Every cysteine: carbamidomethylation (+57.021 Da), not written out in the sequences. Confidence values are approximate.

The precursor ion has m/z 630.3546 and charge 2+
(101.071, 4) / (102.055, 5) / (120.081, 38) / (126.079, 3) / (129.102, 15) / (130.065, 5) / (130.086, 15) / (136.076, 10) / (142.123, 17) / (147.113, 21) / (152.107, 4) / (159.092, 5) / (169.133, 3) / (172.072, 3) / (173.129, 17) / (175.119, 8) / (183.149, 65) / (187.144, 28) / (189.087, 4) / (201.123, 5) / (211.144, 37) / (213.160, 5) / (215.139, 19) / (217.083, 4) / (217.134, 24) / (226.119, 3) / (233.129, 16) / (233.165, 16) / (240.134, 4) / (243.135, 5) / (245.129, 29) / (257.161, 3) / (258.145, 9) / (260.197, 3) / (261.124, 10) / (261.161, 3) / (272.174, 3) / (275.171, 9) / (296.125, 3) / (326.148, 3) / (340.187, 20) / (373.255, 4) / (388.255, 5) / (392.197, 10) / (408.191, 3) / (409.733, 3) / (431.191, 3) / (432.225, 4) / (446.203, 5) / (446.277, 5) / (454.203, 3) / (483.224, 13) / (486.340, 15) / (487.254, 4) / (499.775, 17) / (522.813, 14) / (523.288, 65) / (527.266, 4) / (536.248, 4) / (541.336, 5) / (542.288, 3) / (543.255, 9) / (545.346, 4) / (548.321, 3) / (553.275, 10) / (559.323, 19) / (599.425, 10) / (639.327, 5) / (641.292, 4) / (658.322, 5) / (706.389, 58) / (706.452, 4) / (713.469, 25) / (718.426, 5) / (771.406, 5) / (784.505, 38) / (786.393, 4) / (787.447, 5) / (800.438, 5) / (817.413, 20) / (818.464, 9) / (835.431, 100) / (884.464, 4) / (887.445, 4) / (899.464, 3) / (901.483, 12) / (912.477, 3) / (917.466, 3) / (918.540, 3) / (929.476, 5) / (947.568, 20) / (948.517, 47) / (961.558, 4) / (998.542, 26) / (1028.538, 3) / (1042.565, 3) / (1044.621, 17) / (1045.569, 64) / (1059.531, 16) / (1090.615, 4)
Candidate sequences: {"LTPLQ(+0.98)FGNLQK": 0.99}
Modified residues: deamidation on Q5
Chemical formula: C58H94N14O17
Species: Homo sapiens
Observed mass: 1258.695 Da
Fragment annotation: y1 at 147.113; y2 at 275.171; y3 at 388.255; y5 at 559.323; y6 at 706.389; y7 at 835.431; y8 at 948.517; y9 at 1045.569; y9(2+) at 523.288; b2 at 215.139; y1-H2O at 129.102; y1-NH3 at 130.086; y2-H2O at 257.161; y2-NH3 at 258.145; y9-NH3 at 1028.538; a2 at 187.144; internal PLQ(+0.98) at 340.187; internal FGNL at 432.225; internal PLQ(+0.98)F at 487.254; internal PLQ(+0.98)FGN at 658.322; imm(Q) at 101.071; imm(F) at 120.081

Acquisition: Sample source (organism): Homo sapiens. Sample conditions: material: saliva; clinical group: healthy. Cleavage enzyme: trypsin. Fragmented by HCD.